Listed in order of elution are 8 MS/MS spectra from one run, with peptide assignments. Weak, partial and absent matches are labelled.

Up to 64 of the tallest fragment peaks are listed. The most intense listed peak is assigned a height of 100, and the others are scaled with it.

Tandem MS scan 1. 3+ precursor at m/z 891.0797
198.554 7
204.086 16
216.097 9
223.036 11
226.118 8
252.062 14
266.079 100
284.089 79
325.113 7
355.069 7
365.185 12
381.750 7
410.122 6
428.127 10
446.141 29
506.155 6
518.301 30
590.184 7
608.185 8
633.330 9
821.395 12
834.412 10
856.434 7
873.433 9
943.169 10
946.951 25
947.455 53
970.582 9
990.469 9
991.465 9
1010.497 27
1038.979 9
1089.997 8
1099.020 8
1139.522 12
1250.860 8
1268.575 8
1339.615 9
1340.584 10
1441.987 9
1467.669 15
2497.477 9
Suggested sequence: SAQSTTNSPQTVQAEEFTEDKSQR at M+2 0.60; or SAQSTTN(deam)SPQTVQAEEFTEDKSQR at M+1 0.25; or SAQ(deam)STTNSPQTVQAEEFTEDKSQR at M+1 0.05
A deamidated peptide is hard to tell from a heavier isotope of the unmodified one.
Marked peaks for the first candidate:
198.554 7 n/a
204.086 16 n/a
216.097 9 n/a
223.036 11 n/a
226.118 8 n/a
252.062 14 n/a
266.079 100 n/a
284.089 79 n/a
325.113 7 n/a
355.069 7 n/a
365.185 12 n/a
381.750 7 n/a
410.122 6 n/a
428.127 10 n/a
446.141 29 n/a
506.155 6 n/a
518.301 30 y4
590.184 7 n/a
608.185 8 n/a
633.330 9 y5
821.395 12 n/a
834.412 10 n/a
856.434 7 n/a
873.433 9 n/a
943.169 10 n/a
946.951 25 y16²⁺
947.455 53 y16²⁺ M+1
970.582 9 n/a
990.469 9 y17²⁺
991.465 9 n/a
1010.497 27 y8
1038.979 9 y18-NH3²⁺
1089.997 8 n/a
1099.020 8 n/a
1139.522 12 y9
1250.860 8 n/a
1268.575 8 y10
1339.615 9 y11
1340.584 10 n/a
1441.987 9 n/a
1467.669 15 y12
2497.477 9 n/a

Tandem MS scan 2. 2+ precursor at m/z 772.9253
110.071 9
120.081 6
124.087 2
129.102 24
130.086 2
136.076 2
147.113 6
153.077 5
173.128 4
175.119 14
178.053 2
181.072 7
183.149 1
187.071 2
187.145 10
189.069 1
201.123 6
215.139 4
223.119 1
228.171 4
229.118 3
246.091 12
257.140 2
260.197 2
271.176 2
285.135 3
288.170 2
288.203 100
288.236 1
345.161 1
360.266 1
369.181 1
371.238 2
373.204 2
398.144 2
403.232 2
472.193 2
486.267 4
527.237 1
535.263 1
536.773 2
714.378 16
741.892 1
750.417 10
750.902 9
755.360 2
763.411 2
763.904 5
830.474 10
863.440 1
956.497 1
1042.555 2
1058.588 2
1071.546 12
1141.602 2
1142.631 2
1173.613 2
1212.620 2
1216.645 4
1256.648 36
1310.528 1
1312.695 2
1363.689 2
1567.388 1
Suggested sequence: TIRDIDVTQVDIR at M+1 0.99
Marked peaks:
110.071 9 n/a
120.081 6 n/a
124.087 2 n/a
129.102 24 n/a
130.086 2 n/a
136.076 2 n/a
147.113 6 n/a
153.077 5 n/a
173.128 4 VT-CO internal
175.119 14 y1
178.053 2 n/a
181.072 7 n/a
183.149 1 n/a
187.071 2 n/a
187.145 10 a2
189.069 1 n/a
201.123 6 VT internal
215.139 4 b2
223.119 1 n/a
228.171 4 n/a
229.118 3 DI internal
246.091 12 n/a
257.140 2 n/a
260.197 2 n/a
271.176 2 y2-NH3
285.135 3 n/a
288.170 2 n/a
288.203 100 y2
288.236 1 n/a
345.161 1 n/a
360.266 1 n/a
369.181 1 n/a
371.238 2 b3
373.204 2 n/a
398.144 2 n/a
403.232 2 y3
472.193 2 n/a
486.267 4 b4
527.237 1 n/a
535.263 1 n/a
536.773 2 n/a
714.378 16 b6
741.892 1 n/a
750.417 10 n/a
750.902 9 n/a
755.360 2 n/a
763.411 2 n/a
763.904 5 n/a
830.474 10 y7
863.440 1 n/a
956.497 1 n/a
1042.555 2 b9
1058.588 2 y9
1071.546 12 n/a
1141.602 2 n/a
1142.631 2 n/a
1173.613 2 y10
1212.620 2 n/a
1216.645 4 n/a
1256.648 36 b11
1310.528 1 n/a
1312.695 2 y11-NH3
1363.689 2 n/a
1567.388 1 n/a

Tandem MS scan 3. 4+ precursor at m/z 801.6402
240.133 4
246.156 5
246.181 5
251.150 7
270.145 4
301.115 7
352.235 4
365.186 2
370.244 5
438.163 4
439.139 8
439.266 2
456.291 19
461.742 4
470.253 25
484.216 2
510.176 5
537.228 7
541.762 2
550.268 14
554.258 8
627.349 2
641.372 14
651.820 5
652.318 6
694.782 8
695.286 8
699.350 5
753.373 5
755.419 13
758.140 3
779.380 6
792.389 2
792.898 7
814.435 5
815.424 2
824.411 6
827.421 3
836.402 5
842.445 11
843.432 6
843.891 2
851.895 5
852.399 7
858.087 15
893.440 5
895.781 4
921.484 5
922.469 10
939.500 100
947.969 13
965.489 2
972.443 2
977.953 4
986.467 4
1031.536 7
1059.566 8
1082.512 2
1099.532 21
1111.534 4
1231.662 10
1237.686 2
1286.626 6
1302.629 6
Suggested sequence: ADNPGVYNGTWGGKGEVVTSIC(cam)PSNGQPIAR at M+2 0.80; or ADNPGVYN(deam)GTWGGKGEVVTSIC(cam)PSNGQPIAR at M+1 0.10
A deamidated peptide is hard to tell from a heavier isotope of the unmodified one.
Marked peaks for the first candidate:
240.133 4 n/a
246.156 5 y2
246.181 5 n/a
251.150 7 n/a
270.145 4 n/a
301.115 7 b3
352.235 4 n/a
365.186 2 n/a
370.244 5 n/a
438.163 4 b5-NH3
439.139 8 n/a
439.266 2 y4-NH3
456.291 19 y4
461.742 4 y9-NH3²⁺
470.253 25 y9²⁺
484.216 2 PSNGQ internal
510.176 5 n/a
537.228 7 b6-NH3
541.762 2 y10-NH3²⁺
550.268 14 y10²⁺
554.258 8 b6
627.349 2 n/a
641.372 14 y6
651.820 5 n/a
652.318 6 n/a
694.782 8 n/a
695.286 8 n/a
699.350 5 n/a
753.373 5 n/a
755.419 13 y7
758.140 3 n/a
779.380 6 n/a
792.389 2 n/a
792.898 7 n/a
814.435 5 n/a
815.424 2 n/a
824.411 6 n/a
827.421 3 n/a
836.402 5 n/a
842.445 11 y8
843.432 6 n/a
843.891 2 n/a
851.895 5 b17²⁺
852.399 7 b17²⁺ M+1
858.087 15 n/a
893.440 5 n/a
895.781 4 n/a
921.484 5 y9-H2O
922.469 10 y9-NH3
939.500 100 y9
947.969 13 n/a
965.489 2 n/a
972.443 2 n/a
977.953 4 n/a
986.467 4 b20-H2O²⁺
1031.536 7 n/a
1059.566 8 n/a
1082.512 2 y10-NH3
1099.532 21 y10
1111.534 4 n/a
1231.662 10 n/a
1237.686 2 n/a
1286.626 6 n/a
1302.629 6 n/a

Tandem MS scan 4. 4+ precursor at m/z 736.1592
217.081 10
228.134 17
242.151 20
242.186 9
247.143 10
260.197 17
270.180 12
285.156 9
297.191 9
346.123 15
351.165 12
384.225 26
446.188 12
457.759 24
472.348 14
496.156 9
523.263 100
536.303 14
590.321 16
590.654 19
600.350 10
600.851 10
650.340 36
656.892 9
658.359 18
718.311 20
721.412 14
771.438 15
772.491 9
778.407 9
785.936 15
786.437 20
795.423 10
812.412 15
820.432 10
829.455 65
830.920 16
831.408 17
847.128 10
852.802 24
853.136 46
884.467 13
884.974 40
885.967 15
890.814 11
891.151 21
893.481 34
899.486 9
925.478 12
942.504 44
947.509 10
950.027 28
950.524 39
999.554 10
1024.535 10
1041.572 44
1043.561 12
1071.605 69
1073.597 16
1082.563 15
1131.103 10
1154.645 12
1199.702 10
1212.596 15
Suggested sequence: VGLNPAKDFVLQSEEIKPSDKGDVLIK at M+2 0.99
Marked peaks:
217.081 10 SE internal
228.134 17 LN internal
242.151 20 LQ internal
242.186 9 a3
247.143 10 FV internal
260.197 17 y2
270.180 12 b3
285.156 9 GLN internal
297.191 9 PAK internal
346.123 15 SEE internal
351.165 12 n/a
384.225 26 b4
446.188 12 n/a
457.759 24 n/a
472.348 14 y4
496.156 9 n/a
523.263 100 n/a
536.303 14 y10²⁺
590.321 16 n/a
590.654 19 n/a
600.350 10 y11²⁺
600.851 10 y11²⁺ M+1
650.340 36 n/a
656.892 9 y12²⁺
658.359 18 n/a
718.311 20 n/a
721.412 14 y13²⁺
771.438 15 n/a
772.491 9 y7
778.407 9 b8-NH3
785.936 15 y14²⁺
786.437 20 y14²⁺ M+1
795.423 10 b8
812.412 15 n/a
820.432 10 n/a
829.455 65 y15²⁺
830.920 16 n/a
831.408 17 n/a
847.128 10 n/a
852.802 24 y23³⁺
853.136 46 y23³⁺ M+1
884.467 13 y16-H2O²⁺
884.974 40 y16-NH3²⁺
885.967 15 n/a
890.814 11 y24³⁺
891.151 21 y24³⁺ M+1
893.481 34 y16²⁺
899.486 9 n/a
925.478 12 b9-NH3
942.504 44 b9
947.509 10 y26³⁺
950.027 28 y17²⁺
950.524 39 y17²⁺ M+1
999.554 10 y18²⁺
1024.535 10 b10-NH3
1041.572 44 b10
1043.561 12 n/a
1071.605 69 y10
1073.597 16 n/a
1082.563 15 n/a
1131.103 10 n/a
1154.645 12 b11
1199.702 10 y11
1212.596 15 n/a

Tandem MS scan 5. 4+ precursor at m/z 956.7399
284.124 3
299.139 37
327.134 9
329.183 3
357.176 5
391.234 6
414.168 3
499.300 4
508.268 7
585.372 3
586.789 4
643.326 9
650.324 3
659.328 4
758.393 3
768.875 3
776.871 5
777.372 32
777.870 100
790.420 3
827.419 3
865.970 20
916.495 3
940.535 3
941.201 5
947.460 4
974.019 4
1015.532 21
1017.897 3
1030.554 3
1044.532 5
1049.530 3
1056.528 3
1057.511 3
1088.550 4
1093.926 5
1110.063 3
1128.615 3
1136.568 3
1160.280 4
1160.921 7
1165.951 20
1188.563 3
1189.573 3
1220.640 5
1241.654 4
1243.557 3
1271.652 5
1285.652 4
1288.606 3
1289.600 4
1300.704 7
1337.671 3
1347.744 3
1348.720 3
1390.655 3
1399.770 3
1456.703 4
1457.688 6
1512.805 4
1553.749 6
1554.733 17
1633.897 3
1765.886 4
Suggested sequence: YYSENDC(cam)APRPVVVILN(deam)TPPHVTAIPQYTTLHR at M+1 0.80; or YYSENDC(cam)APRPVVVILNTPPHVTAIPQYTTLHR at M+2 0.05; or none of these 0.15
A deamidated peptide is hard to tell from a heavier isotope of the unmodified one.
Marked peaks for the first candidate:
284.124 3 n/a
299.139 37 a2
327.134 9 b2
329.183 3 n/a
357.176 5 n/a
391.234 6 n/a
414.168 3 b3
499.300 4 n/a
508.268 7 y8²⁺
585.372 3 n/a
586.789 4 n/a
643.326 9 n/a
650.324 3 n/a
659.328 4 n/a
758.393 3 n/a
768.875 3 n/a
776.871 5 n/a
777.372 32 n/a
777.870 100 n/a
790.420 3 y6
827.419 3 n/a
865.970 20 y15²⁺
916.495 3 y16²⁺
940.535 3 n/a
941.201 5 n/a
947.460 4 n/a
974.019 4 y17²⁺
1015.532 21 y8
1017.897 3 y27³⁺
1030.554 3 y18²⁺
1044.532 5 n/a
1049.530 3 n/a
1056.528 3 n/a
1057.511 3 n/a
1088.550 4 n/a
1093.926 5 n/a
1110.063 3 n/a
1128.615 3 y9
1136.568 3 n/a
1160.280 4 n/a
1160.921 7 n/a
1165.951 20 n/a
1188.563 3 n/a
1189.573 3 n/a
1220.640 5 y32³⁺
1241.654 4 n/a
1243.557 3 n/a
1271.652 5 n/a
1285.652 4 n/a
1288.606 3 n/a
1289.600 4 n/a
1300.704 7 y11
1337.671 3 n/a
1347.744 3 n/a
1348.720 3 n/a
1390.655 3 n/a
1399.770 3 y12
1456.703 4 n/a
1457.688 6 n/a
1512.805 4 n/a
1553.749 6 n/a
1554.733 17 n/a
1633.897 3 y14
1765.886 4 n/a

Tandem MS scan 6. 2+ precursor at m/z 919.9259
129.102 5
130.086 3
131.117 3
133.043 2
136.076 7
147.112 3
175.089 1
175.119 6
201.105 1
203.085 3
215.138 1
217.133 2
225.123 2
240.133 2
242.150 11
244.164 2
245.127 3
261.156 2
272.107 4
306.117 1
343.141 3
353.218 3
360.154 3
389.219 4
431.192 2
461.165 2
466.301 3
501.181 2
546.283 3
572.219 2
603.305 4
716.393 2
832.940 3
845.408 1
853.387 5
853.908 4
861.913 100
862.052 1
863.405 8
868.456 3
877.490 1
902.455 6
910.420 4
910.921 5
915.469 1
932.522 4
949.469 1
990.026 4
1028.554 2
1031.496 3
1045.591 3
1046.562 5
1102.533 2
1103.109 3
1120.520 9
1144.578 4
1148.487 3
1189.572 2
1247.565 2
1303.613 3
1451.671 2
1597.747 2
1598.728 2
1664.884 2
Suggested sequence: DPFAMRPFFGYNYGR at M+1 0.35; or none of these 0.65
Marked peaks:
129.102 5 n/a
130.086 3 n/a
131.117 3 n/a
133.043 2 n/a
136.076 7 imm Y
147.112 3 n/a
175.089 1 AM-CO internal
175.119 6 y1
201.105 1 n/a
203.085 3 AM internal
215.138 1 n/a
217.133 2 PF-CO internal
225.123 2 n/a
240.133 2 n/a
242.150 11 n/a
244.164 2 n/a
245.127 3 PF internal
261.156 2 n/a
272.107 4 n/a
306.117 1 n/a
343.141 3 n/a
353.218 3 n/a
360.154 3 b3
389.219 4 n/a
431.192 2 b4
461.165 2 n/a
466.301 3 n/a
501.181 2 n/a
546.283 3 n/a
572.219 2 n/a
603.305 4 PFAMR internal
716.393 2 n/a
832.940 3 n/a
845.408 1 n/a
853.387 5 n/a
853.908 4 n/a
861.913 100 y14²⁺
862.052 1 n/a
863.405 8 n/a
868.456 3 n/a
877.490 1 n/a
902.455 6 n/a
910.420 4 precursor-H2O²⁺
910.921 5 precursor-NH3²⁺
915.469 1 n/a
932.522 4 n/a
949.469 1 n/a
990.026 4 n/a
1028.554 2 n/a
1031.496 3 n/a
1045.591 3 n/a
1046.562 5 n/a
1102.533 2 n/a
1103.109 3 n/a
1120.520 9 y9
1144.578 4 n/a
1148.487 3 n/a
1189.572 2 n/a
1247.565 2 n/a
1303.613 3 n/a
1451.671 2 n/a
1597.747 2 n/a
1598.728 2 n/a
1664.884 2 n/a

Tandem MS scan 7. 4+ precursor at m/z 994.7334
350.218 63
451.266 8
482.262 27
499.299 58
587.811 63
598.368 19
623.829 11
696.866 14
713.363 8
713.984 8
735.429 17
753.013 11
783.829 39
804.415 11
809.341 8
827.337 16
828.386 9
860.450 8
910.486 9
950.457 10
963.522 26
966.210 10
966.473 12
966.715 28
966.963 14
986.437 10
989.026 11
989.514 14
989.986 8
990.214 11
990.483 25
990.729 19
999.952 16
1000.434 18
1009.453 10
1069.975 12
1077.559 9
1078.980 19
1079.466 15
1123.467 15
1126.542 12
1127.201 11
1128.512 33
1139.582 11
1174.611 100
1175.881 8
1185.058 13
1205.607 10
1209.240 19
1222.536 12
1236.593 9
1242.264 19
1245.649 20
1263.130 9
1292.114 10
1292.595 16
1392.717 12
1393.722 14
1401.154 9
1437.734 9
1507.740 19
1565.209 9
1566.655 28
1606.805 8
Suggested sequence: IHVTFDDGDKVSHDMSDVSAVLVDFAPNPMHVPVGAR at M+1 0.99
Marked peaks:
350.218 63 b3
451.266 8 b4
482.262 27 y9²⁺
499.299 58 y5
587.811 63 y11²⁺
598.368 19 y6
623.829 11 n/a
696.866 14 y13²⁺
713.363 8 b6
713.984 8 n/a
735.429 17 y7
753.013 11 n/a
783.829 39 n/a
804.415 11 n/a
809.341 8 n/a
827.337 16 n/a
828.386 9 b7
860.450 8 y16²⁺
910.486 9 n/a
950.457 10 n/a
963.522 26 y9
966.210 10 y36⁴⁺
966.473 12 n/a
966.715 28 n/a
966.963 14 n/a
986.437 10 n/a
989.026 11 y19²⁺
989.514 14 n/a
989.986 8 precursor-H2O⁴⁺
990.214 11 precursor-NH3⁴⁺
990.483 25 n/a
990.729 19 n/a
999.952 16 b18²⁺
1000.434 18 b9
1009.453 10 n/a
1069.975 12 b20-H2O²⁺
1077.559 9 y10
1078.980 19 b20²⁺
1079.466 15 n/a
1123.467 15 n/a
1126.542 12 n/a
1127.201 11 n/a
1128.512 33 n/a
1139.582 11 y22²⁺
1174.611 100 y11
1175.881 8 n/a
1185.058 13 b22²⁺
1205.607 10 n/a
1209.240 19 y34³⁺
1222.536 12 n/a
1236.593 9 n/a
1242.264 19 y35³⁺
1245.649 20 y12
1263.130 9 n/a
1292.114 10 b24²⁺
1292.595 16 n/a
1392.717 12 y13
1393.722 14 y13 M+1
1401.154 9 b26²⁺
1437.734 9 n/a
1507.740 19 y14
1565.209 9 n/a
1566.655 28 n/a
1606.805 8 y15

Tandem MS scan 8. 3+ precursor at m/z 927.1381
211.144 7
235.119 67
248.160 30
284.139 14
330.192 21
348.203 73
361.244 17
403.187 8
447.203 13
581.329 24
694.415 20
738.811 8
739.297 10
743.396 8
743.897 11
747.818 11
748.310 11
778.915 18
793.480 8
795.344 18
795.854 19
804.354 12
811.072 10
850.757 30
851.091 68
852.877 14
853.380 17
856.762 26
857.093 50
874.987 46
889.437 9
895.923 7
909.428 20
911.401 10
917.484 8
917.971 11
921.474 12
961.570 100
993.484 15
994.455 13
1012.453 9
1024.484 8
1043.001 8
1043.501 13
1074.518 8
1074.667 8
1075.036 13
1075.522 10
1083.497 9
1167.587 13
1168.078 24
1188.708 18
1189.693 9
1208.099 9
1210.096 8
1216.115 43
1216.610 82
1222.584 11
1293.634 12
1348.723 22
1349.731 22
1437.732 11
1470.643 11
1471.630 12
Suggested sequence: LPHPWYIAEDAHC(cam)NLPAVLGYLTK at M+1 0.99
Marked peaks:
211.144 7 b2
235.119 67 PH internal
248.160 30 y2
284.139 14 PW internal
330.192 21 b3-H2O
348.203 73 b3
361.244 17 y3
403.187 8 n/a
447.203 13 PWY internal
581.329 24 y5
694.415 20 y6
738.811 8 n/a
739.297 10 n/a
743.396 8 y13²⁺
743.897 11 y13²⁺ M+1
747.818 11 n/a
748.310 11 n/a
778.915 18 y14²⁺
793.480 8 y7
795.344 18 n/a
795.854 19 b13²⁺
804.354 12 n/a
811.072 10 y21³⁺
850.757 30 n/a
851.091 68 n/a
852.877 14 b14²⁺
853.380 17 b14²⁺ M+1
856.762 26 y22³⁺
857.093 50 y22³⁺ M+1
874.987 46 n/a
889.437 9 n/a
895.923 7 n/a
909.428 20 b15²⁺
911.401 10 n/a
917.484 8 n/a
917.971 11 n/a
921.474 12 n/a
961.570 100 y9
993.484 15 b17²⁺
994.455 13 n/a
1012.453 9 n/a
1024.484 8 n/a
1043.001 8 b18²⁺
1043.501 13 b18²⁺ M+1
1074.518 8 n/a
1074.667 8 y10
1075.036 13 n/a
1075.522 10 n/a
1083.497 9 n/a
1167.587 13 y20²⁺
1168.078 24 n/a
1188.708 18 y11
1189.693 9 n/a
1208.099 9 n/a
1210.096 8 n/a
1216.115 43 y21²⁺
1216.610 82 y21²⁺ M+1
1222.584 11 b10
1293.634 12 b11
1348.723 22 y12
1349.731 22 y12 M+1
1437.732 11 n/a
1470.643 11 n/a
1471.630 12 n/a

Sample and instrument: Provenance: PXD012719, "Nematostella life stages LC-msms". Species: Nematostella vectensis. The study compares proteomes, especially toxin abundances, across life stages of the sea anemone Nematostella vectensis. Unfertilized eggs (4 replicates) were re-run separately from other stages to avoid carry-over of abundant adult toxins, and one adult female sample was re-run for comparability with the earlier dataset. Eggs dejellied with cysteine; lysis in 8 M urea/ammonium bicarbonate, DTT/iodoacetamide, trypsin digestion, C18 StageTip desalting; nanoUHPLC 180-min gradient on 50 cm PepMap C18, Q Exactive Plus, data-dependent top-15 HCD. The digesting enzyme was trypsin. These are HCD spectra.